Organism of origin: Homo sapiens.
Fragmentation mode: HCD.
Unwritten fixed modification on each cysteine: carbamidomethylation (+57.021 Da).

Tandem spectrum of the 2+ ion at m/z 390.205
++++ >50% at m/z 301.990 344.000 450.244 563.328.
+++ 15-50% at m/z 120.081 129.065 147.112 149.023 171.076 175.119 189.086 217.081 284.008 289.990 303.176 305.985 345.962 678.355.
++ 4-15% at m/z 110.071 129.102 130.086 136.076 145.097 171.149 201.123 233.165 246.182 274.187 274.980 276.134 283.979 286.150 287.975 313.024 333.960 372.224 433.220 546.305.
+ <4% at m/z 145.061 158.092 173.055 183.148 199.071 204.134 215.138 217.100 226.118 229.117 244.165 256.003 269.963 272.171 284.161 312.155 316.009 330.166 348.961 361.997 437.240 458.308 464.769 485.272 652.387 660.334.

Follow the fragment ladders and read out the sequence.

Since the precursor at m/z 390.205 has charge 2+, its neutral mass is 778.395 Da.

y series from the C-terminal end, starting value H2O + H+ (19.018):
y1 175.119: +156.101 = R
y2 303.176: +128.057 = Q
y3 450.244: +147.068 = F
y4 563.328: +113.084 = L/I
y5 678.355: +115.027 = D
Whole peptide (MH+) minus the last y ion: 101.05 = T

b ladder, read from the N-terminal end, beginning with a proton (1.007):
b2 217.081: +216.074 = a gap consistent with D + T, or E + S
b3 330.166: +113.085 = L/I
From the last b ion to the whole peptide (MH+, less water): 431.23 = residues left unassigned

The matching peptide is TDLFQR; 778.397 Da is its calculated mass. The ladders do not distinguish L from I.

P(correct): 0.99
Matched peaks: 120.081 (imm(F)), 158.092 (y_1-NH3), 175.119 (y_1), 189.086 (a_2), 199.071 (b_2-H2O), 201.123 (int. DL-CO), 217.081 (b_2), 229.117 (int. DL), 276.134 (int. FQ), 286.150 (y_2-NH3), 303.176 (y_2), 312.155 (b_3-H2O), 330.166 (b_3), 433.220 (y_3-NH3), 450.244 (y_3), 546.305 (y_4-NH3), 563.328 (y_4), 678.355 (y_5)